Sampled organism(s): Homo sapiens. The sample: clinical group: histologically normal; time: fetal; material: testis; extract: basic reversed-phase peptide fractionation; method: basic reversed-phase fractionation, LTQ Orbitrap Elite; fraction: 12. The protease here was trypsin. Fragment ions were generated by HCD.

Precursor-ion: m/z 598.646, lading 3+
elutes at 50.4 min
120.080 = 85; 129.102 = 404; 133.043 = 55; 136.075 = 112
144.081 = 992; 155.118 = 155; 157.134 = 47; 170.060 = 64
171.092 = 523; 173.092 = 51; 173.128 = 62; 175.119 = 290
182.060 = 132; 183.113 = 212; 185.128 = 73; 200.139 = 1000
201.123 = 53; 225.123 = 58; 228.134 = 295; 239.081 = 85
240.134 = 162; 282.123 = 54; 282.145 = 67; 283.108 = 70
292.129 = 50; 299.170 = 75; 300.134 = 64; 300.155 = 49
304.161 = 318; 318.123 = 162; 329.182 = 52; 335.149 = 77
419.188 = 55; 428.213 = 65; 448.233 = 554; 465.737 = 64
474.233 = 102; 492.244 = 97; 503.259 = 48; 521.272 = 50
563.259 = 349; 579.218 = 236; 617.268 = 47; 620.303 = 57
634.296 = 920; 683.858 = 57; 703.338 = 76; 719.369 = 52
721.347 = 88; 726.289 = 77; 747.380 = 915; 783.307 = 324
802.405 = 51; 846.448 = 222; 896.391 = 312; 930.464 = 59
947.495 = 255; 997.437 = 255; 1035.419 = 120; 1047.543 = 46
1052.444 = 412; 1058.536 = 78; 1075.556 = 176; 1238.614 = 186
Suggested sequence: NLAEKYQTVIADIC[Carbamidomethyl]R
Reliability: 0.99
Modified residues: carbamidomethylation on C14 | Formula: C77H128N22O25S | Share of listed intensity explained: 56% | Cleavages seen: 13 of 14 | From protein: Squalene synthase (FDFT1, P37268) | Position in protein: 134-148 | Taxon: Homo sapiens | Order not shown by the fragments: N1-L2
Fragment matches: 200.14 is a2 | 634.30 is y5 | 747.38 is y6 | 448.23 is y3 | 563.26 is y4 | 228.13 is b2 | 175.12 is y1 | 947.50 is y8 | 846.45 is y7 | 183.11 is int TV-H2O | 1238.61 is y10 | 1075.56 is y9 | 318.12 is y2-NH3 | 136.08 is Imm-Y | 492.24 is int AEKY | 1058.54 is y9-NH3 | 335.15 is y2 | 299.17 is b3 | 185.13 is int LA | 282.15 is b3-NH3 | 428.21 is b4 | 465.74 is b8-H2O++ | 173.13 is int TV-CO | 930.46 is b8-H2O | 683.86 is y11++ | 133.04 is Imm-C(cam) | 201.12 is int TV | 329.18 is int AEK | 719.37 is b6 | 521.27 is int KYQT | 292.13 is int YQ | 300.16 is int IAD | 157.13 is int LA-CO | 617.27 is y5-NH3 | 1047.54 is b9